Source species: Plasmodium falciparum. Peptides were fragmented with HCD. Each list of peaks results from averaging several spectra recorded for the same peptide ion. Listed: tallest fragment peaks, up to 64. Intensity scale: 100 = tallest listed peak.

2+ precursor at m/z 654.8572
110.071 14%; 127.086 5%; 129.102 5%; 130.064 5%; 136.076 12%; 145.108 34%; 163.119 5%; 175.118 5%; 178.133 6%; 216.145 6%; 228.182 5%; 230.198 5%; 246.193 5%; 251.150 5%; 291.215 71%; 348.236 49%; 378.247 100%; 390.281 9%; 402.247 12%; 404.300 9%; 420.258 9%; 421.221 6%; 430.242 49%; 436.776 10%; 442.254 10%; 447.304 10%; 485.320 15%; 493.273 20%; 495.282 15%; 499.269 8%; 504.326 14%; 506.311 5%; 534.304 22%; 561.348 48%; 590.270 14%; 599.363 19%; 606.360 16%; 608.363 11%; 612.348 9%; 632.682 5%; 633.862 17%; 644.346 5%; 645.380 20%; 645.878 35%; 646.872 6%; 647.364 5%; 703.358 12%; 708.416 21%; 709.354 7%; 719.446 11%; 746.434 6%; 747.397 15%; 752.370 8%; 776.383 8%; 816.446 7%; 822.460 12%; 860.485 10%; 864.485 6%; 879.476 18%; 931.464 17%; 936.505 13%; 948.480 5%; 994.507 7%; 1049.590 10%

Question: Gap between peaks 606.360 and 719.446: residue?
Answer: The gap equals 113.086 and corresponds to leucine or isoleucine (L/I), which has a residue mass of 113.084.

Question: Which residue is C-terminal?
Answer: Lysine (K)

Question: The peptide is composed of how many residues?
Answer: Peptide length = 9 residues.

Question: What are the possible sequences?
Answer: [iTRAQ4plex]-AVDC[Carbamidomethyl]LLDSK[iTRAQ4plex]
Posterior probability: 0.99

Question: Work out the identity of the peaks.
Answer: 291.215 -> y1 | 378.247 -> y2 | 493.273 -> y3 | 606.360 -> y4 | 719.446 -> y5 | 879.476 -> y6 | 994.507 -> y7 | 216.145 -> b1 | 430.242 -> b3 | 590.270 -> b4 | 703.358 -> b5 | 816.446 -> b6 | 931.464 -> b7 | 402.247 -> a3 | 145.108 -> whole tag